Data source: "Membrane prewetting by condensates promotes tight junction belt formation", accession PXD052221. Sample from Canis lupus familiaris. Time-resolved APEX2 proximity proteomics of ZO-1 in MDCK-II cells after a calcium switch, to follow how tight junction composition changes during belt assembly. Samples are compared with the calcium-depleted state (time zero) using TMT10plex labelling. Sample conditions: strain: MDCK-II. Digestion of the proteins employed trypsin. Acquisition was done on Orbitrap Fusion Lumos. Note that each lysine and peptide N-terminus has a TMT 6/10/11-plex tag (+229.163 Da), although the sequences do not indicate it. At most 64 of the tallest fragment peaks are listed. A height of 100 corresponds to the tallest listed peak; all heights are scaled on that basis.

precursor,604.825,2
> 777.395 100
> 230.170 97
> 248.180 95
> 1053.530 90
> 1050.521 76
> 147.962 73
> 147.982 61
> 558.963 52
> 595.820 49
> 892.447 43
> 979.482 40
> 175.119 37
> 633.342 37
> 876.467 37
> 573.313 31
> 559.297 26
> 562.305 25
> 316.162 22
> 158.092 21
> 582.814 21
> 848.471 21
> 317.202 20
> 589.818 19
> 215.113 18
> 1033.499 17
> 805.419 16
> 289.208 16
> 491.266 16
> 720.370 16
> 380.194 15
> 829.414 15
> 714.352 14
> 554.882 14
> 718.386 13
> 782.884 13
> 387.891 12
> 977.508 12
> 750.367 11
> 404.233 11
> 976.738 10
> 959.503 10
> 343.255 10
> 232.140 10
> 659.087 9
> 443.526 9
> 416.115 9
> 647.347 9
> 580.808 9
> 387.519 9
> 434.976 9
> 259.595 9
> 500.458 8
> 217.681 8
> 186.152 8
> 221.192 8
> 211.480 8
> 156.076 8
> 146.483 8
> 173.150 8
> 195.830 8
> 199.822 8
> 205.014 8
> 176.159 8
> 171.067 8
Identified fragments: 175.119 = y1 +R; 232.140 = y2 +G; 647.347 = y7; 718.386 = y8 +A; 805.419 = y9 +S; 892.447 = y10 +S; 317.202 = b1 +S; 404.233 = b2 +S; 491.266 = b3 +S; 562.305 = b4 +A; 633.342 = b5 +A; 720.370 = b6 +S; 777.395 = b7 +G; 876.467 = b8 +V; 977.508 = b9 +T; 158.092 = y1-NH3; 215.113 = y2-NH3; 316.162 = y3-NH3; 959.503 = b9-H2O; 289.208 = a1; 848.471 = a8; 595.820 = precursor-H2O(2+); 230.170 = intact tag
Suggested sequence: SSSAASGVTGR, near certain
Modified residues: only the fixed ones
Calculated monoisotopic mass: 1207.6360 Da
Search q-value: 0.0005